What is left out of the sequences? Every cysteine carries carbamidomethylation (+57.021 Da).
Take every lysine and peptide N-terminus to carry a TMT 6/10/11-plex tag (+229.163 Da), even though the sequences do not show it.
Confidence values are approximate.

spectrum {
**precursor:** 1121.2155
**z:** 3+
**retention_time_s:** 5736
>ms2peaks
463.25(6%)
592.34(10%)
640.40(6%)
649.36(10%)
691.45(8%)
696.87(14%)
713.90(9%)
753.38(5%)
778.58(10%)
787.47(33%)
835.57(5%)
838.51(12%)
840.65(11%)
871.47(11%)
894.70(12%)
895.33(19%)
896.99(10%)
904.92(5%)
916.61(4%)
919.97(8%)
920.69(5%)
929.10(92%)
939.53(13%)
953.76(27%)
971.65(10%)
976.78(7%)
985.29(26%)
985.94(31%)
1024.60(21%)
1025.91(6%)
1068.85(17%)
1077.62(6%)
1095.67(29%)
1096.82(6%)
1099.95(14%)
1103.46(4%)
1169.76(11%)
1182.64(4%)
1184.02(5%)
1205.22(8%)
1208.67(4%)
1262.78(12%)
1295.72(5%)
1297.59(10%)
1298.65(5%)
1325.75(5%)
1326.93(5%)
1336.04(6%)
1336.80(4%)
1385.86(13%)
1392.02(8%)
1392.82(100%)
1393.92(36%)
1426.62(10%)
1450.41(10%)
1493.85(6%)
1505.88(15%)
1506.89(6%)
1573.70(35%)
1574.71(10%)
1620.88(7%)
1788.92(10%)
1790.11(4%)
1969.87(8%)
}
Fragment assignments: y2 463.25, y3 592.34, y4 691.45, y5 838.51, y7 1024.60, y8 1095.67, y9 1208.67, y10 1295.72, y11 1392.82, y11++ 696.87, y12 1505.88, y12++ 753.38, y13 1620.88, y15 1788.92, y15++ 895.33, b3 640.40, b6 939.53, b8 1182.64, b9 1297.59, b9++ 649.36, b10 1426.62, b10++ 713.90, b11 1573.70, b11++ 787.47, b13++ 871.47, b14++ 929.10, b15 1969.87, b15++ 985.94, b19++ 1169.76, b20++ 1205.22, b21++ 1262.78, b22++ 1336.04, b23++ 1385.86, b24++ 1450.41, b25++ 1493.85, b14-H2O++ 919.97, y8 iso1 1096.82, b9 iso1 1298.65, y11 iso1 1393.92, y12 iso1 1506.89, b11 iso1 1574.71, y15 iso1 1790.11
Suggested sequence: HCIAEVENDEM(+15.99)PADLPSLAADFVESK
How sure: firm, 99%
Alternative assignments: none found
Backbone bonds with an ion: 19 of 25 | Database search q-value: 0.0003 | Species: Homo sapiens | Observed mass: 3360.625 Da | Peptide ends: one end was not made by the enzyme | Stretches of unproven order: H1-I3, A4-V6, E7-N8, P12-A13

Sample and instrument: The material is from Homo sapiens. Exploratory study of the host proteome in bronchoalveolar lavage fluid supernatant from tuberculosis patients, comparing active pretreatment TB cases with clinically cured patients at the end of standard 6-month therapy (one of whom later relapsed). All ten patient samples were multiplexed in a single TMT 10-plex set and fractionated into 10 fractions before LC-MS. BALF supernatant filtered, concentrated, albumin/IgG depleted, acetone precipitated, FASP trypsin digestion, TMT 10-plex labelling, pooled, C18 StageTip high-pH fractionation (10 fractions); nanoLC C18, Orbitrap Fusion Lumos, positive DDA SPS-MS3. Recorded for this sample: material: bronchoalveolar lavage fluid supernatant; mixed groups: active TB pretreatment and end of treatment in one TMT set; extract: albumin and IgG depleted, C18 StageTip fractionated peptides; fraction: fraction 3. The sample was digested using trypsin. Spectra were recorded on Orbitrap Fusion Lumos using CID fragmentation. Expect fragment mass errors of up to 0.5 m/z.